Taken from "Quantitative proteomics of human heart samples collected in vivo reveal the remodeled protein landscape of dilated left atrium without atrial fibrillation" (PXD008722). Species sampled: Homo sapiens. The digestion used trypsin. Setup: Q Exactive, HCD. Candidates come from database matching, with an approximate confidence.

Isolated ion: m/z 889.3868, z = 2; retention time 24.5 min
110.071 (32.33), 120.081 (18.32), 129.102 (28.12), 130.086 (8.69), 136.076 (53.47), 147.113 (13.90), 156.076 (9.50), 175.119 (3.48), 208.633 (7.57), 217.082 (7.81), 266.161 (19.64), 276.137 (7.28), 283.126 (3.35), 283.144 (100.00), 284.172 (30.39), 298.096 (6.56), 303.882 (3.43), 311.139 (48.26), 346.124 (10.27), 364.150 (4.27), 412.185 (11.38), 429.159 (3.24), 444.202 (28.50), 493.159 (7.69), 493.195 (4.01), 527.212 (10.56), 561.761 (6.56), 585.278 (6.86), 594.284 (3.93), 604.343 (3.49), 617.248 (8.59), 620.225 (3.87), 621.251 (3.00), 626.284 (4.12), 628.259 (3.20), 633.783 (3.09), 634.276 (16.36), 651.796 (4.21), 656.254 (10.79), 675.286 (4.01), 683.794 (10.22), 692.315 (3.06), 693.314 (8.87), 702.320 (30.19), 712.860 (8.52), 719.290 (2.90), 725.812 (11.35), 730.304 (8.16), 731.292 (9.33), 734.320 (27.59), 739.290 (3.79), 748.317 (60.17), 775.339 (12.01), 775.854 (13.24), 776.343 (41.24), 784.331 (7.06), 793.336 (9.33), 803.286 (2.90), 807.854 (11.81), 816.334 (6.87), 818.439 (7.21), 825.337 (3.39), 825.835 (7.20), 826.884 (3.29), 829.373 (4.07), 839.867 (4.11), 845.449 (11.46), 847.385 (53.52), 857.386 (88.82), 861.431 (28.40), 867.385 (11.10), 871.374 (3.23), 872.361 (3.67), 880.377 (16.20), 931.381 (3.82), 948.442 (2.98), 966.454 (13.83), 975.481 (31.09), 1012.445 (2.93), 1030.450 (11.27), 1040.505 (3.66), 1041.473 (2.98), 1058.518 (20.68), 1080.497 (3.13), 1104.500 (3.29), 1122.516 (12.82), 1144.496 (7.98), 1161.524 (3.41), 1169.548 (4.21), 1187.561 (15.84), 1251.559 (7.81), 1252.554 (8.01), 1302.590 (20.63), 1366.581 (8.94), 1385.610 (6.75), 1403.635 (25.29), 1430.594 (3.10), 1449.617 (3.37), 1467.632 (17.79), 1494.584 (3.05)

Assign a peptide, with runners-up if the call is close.
1. YFTDEM(+15.99)KVNW(+3.99)C(+57.02)HK (0.90)

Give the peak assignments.
a2	283.144
parent-CH4SO++	857.386
y5	748.317
y6	847.385
immonium Y	136.076
b2	311.139
immonium H	110.071
y7	975.481
y2	284.172
y11-CH4SO++	702.320
y3	444.202
y1-H2O	129.102
y11++	734.320
y11-CH4SO	1403.635
y8-CH4SO	1058.518
y10-CH4SO	1302.590
y2-H2O	266.161
immonium F	120.081
y11	1467.632
y4	634.276
parent-H2O++	880.377
y9-CH4SO	1187.561
y1	147.113
b8-CH4SO	966.454
y12-CH4SO++	775.854
y8	1122.516
y12++	807.854
b3	412.185
y11-NH3++	725.812
b8	1030.450
b7-CH4SO	867.385
b5	656.254
b4	527.212
int. TDE	346.124
y10++	683.794
y5-NH3	731.292
y10	1366.581
y1-NH3	130.086
y4-NH3	617.248
y9 isotope	1252.554
b9	1144.496
int. TD	217.082
y9	1251.559
int. TDEM(+15.99)	493.159
int. M(+15.99)K	276.137
b12++	816.334
int. C(+57.02)H	298.096
y8++	561.761
int. FTD	364.150
y10-CH4SO++	651.796
y9++	626.284
int. FTDE	493.195
y10-NH3++	675.286
y9-CH4SO++	594.284
b7	931.381
b11-NH3++	739.290
y11-H2O	1449.617
a5	628.259
b9-CH4SO	1080.497
b11-CH4SO	1430.594
b8-H2O	1012.445
b6	803.286

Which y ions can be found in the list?
y1, y2, y3, y4, y5, y6, y7, y8, y9, y10, y11 and y12.